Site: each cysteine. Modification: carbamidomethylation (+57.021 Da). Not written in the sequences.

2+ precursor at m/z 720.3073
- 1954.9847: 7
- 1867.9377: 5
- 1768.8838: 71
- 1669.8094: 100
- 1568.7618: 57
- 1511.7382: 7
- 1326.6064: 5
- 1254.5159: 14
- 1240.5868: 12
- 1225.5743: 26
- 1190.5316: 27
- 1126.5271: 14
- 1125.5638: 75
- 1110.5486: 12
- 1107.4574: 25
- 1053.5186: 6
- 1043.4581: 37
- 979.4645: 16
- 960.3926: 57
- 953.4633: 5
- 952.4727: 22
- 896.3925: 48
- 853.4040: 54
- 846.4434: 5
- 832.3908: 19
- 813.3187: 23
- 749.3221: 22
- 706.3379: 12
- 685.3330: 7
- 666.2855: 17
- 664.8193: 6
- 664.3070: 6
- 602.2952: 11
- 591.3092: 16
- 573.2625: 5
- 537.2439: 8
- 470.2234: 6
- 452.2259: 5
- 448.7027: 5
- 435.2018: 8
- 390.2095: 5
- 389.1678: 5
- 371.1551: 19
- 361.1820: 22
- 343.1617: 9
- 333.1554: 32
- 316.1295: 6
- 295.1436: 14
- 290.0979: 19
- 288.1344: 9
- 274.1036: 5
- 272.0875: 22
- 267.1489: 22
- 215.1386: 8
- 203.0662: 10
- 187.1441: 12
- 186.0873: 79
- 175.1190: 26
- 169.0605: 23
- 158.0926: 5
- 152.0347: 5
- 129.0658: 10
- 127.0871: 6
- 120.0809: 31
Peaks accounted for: 120.0809 is imm. F, 158.0926 is a2, 169.0605 is b2-NH3, 175.1190 is y1, 186.0873 is b2, 316.1295 is b3-NH3, 333.1554 is b3, 390.2095 is y3, 537.2439 is y4, 666.2855 is y5, 749.3221 is y6-CH4SO, 813.3187 is y6, 896.3925 is y7-CH4SO, 960.3926 is y7, 1043.4581 is y8-CH4SO, 1107.4574 is y8, 1190.5316 is y9-CH4SO, 1254.5159 is y9
Hits: {"GQFFFM(+15.99)EM(+15.99)NTR": "99%"}
Mods: oxidation on M6 and oxidation on M8 | Chemical formula: C63H90N16O19S2 | Backbone bonds with an ion: 8 of 10 | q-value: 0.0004 | Residues whose order the peaks leave open: G1-Q2, N9-T10

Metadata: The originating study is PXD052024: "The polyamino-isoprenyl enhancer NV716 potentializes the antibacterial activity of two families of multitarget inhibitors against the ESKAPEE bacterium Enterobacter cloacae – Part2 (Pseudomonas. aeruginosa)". Taxon: Pseudomonas aeruginosa BWHPSA046. Sample details: strain: PAO1; material: total cell lysate; extract: streptavidin enrichment of desthiobiotin-clicked proteins. Protease: trypsin. The data come from Q Exactive Plus. The peak lists were processed by MaxQuant, which moves fragments of known charge to their 1+ m/z.